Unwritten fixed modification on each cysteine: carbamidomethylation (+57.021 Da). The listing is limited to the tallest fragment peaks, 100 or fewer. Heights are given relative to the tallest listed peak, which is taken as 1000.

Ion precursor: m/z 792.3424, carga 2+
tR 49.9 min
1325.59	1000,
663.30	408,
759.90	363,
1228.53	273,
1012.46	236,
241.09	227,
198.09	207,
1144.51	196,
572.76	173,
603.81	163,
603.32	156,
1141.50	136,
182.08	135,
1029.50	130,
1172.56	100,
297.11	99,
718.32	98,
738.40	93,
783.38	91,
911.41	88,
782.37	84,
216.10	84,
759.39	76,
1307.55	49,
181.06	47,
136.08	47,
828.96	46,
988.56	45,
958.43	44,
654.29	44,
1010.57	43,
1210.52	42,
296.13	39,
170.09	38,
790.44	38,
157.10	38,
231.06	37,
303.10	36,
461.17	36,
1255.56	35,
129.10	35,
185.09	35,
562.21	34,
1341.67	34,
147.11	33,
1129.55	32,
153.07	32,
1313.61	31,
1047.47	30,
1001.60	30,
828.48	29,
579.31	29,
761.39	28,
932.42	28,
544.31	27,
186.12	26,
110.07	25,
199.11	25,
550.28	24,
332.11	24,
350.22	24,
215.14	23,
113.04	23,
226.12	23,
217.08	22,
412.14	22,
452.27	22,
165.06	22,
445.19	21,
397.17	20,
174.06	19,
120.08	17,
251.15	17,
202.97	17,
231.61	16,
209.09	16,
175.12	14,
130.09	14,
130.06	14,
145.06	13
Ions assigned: 182.08 (y1); 297.11 (y2); 412.14 (y3); 782.37 (y6); 911.41 (y7); 1012.46 (y8); 1141.50 (y9); 1228.53 (y10); 1325.59 (y11); 663.30 (y11++); 958.43 (b8); 1172.56 (b10); 1210.52 (y10-H2O); 654.29 (y11-H2O++); 718.32 (y12-H2O++); 241.09 (b2-H2O); 157.10 (int PS-CO); 185.09 (int PS); 215.14 (int LT); 217.08 (int SE); 226.12 (int QP); 231.06 (int DD); 332.11 (int TDD); 445.19 (int LTDD); 136.08 (Y immonium)
Top hit: [Carbamyl]-SQPSETERLTDDY
Confidence: confident
Modifications: carbamylation on the N-terminus | Chemical formula: C64H98N18O29 | Precursor error: -2.8 ppm | Protein: Integrin alpha-3 (ITGA3, P26006) | Taxon: Homo sapiens | Precursor neutral mass: 1582.670 Da | Residues whose order the peaks leave open: S1-Q2, L9-T10

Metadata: The sample under study is from Homo sapiens. Sample conditions: strain: U2OS; treatment: untreated; time: 0 h; extract: His10-SUMO-2 conjugate purification (denaturing). Ions fragmented via HCD.